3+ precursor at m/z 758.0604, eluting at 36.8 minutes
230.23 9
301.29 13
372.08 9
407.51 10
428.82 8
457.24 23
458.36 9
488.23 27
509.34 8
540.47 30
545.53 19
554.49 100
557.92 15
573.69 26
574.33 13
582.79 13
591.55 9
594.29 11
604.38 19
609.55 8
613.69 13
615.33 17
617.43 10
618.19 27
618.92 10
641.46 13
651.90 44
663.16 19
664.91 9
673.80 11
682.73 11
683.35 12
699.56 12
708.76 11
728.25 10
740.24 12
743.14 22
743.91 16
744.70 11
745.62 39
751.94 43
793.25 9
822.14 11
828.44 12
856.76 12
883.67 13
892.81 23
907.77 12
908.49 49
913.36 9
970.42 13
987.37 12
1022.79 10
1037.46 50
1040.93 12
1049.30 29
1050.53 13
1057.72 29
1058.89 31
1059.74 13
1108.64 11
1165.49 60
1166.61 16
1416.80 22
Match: AAWGK(tmt)IGGHGAEYGAEALER
How sure: 99%
Calculated monoisotopic mass: 2271.1599 Da | Precursor error: -0.2 ppm | Bonds covered: 11 of 19 | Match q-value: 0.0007 | Precursor neutral mass: 2271.159 Da | Order not shown by the fragments: A1-I6, A17-R20
Peak annotations: 301.29 [a3], 428.82 [b6²⁺], 457.24 [b7²⁺], 488.23 [y4], 554.49 [b9²⁺ or y10²⁺], 582.79 [b10²⁺], 609.55 [b11-H2O²⁺], 617.43 [y5], 651.90 [y12²⁺], 683.35 [b12²⁺], 708.76 [y14²⁺], 745.62 [y7], 751.94 [precursor-H2O³⁺], 793.25 [b14²⁺], 828.44 [b15²⁺ or a6], 892.81 [b16²⁺], 908.49 [y8], 913.36 [b7], 970.42 [b8], 1037.46 [y9], 1108.64 [y10], 1165.49 [y11], 1166.61 [y11 iso1], 1416.80 [y14]

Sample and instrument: The study covers Homo sapiens and Mus musculus. Sorted reticulocytes lysed in urea, reduced/alkylated, chloroform-methanol precipitated, Trypsin/LysC digested, TMT labeled, pooled, basic pH reversed-phase fractionated (12 fractions), nanoLC on Accucore C18, Orbitrap Lumos/Ascend with FAIMS in SPS-MS3 mode. The sample: material: sorted blood reticulocytes; method: TMT multiplexed, SPS-MS3 with FAIMS; fraction: BPRP fraction 06. For digestion, trypsin was used. Fragment ions were generated by CID. Fragment masses are of low resolution, good to about 0.5 m/z.